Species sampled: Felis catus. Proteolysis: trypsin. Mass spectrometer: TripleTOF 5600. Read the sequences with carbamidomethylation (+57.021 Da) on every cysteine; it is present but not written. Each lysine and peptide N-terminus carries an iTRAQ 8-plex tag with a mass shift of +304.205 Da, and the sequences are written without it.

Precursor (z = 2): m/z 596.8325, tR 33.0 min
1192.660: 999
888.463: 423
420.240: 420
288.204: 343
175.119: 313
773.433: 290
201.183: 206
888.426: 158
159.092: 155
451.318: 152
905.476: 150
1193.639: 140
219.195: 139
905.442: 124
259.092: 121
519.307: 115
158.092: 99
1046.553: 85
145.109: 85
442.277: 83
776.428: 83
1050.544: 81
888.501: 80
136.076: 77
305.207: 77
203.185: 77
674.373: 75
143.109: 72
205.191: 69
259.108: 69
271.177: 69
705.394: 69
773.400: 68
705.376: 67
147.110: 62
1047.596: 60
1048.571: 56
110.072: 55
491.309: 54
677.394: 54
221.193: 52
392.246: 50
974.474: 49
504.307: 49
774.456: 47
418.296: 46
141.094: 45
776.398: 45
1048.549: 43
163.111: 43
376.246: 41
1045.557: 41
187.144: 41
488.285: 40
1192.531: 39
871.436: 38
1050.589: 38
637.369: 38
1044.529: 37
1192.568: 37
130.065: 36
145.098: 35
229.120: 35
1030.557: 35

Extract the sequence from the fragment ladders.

Precursor (2+) at m/z 596.8325: neutral mass 1191.650 Da.

The y series is read from the C-terminus and starts from water plus a proton (19.018):
y1 175.119: +156.101 = R
y2 288.204: +113.085 = L/I
y4 488.285: +200.081 = a gap that fits A + E (order open)
y5 674.373: +186.088 = W
y6 773.433: +99.060 = V
Last y -> MH+ (whole peptide): 419.22 = D with the terminal +304.21

b series, N-terminal residue first, counted from a proton (1.007):
b1 420.240: +419.233 = D with the terminal +304.21
b2 519.307: +99.067 = V
b3 705.394: +186.087 = W
b4 776.428: +71.034 = A
b5 905.476: +129.048 = E
Remaining mass between the last b ion and MH+ - H2O: 269.17 = a gap that fits L/I + R (order open)

DVWAELR matches; calculated mass 1191.655 Da. The masses do not tell L from I, so that choice is not read from the ladders.

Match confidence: 99%
Peak labels: y1-NH3 at 158.092, imm(W) at 159.092, y1 at 175.119, y2-NH3 at 271.177, y2 at 288.204, a1 at 392.246, b1 at 420.240, y4 at 488.285, a2 at 491.309, b2 at 519.307, y5 at 674.373, a3 at 677.394, b3 at 705.394, y6 at 773.433, b4 at 776.428, b5 at 905.476, prec at 1192.660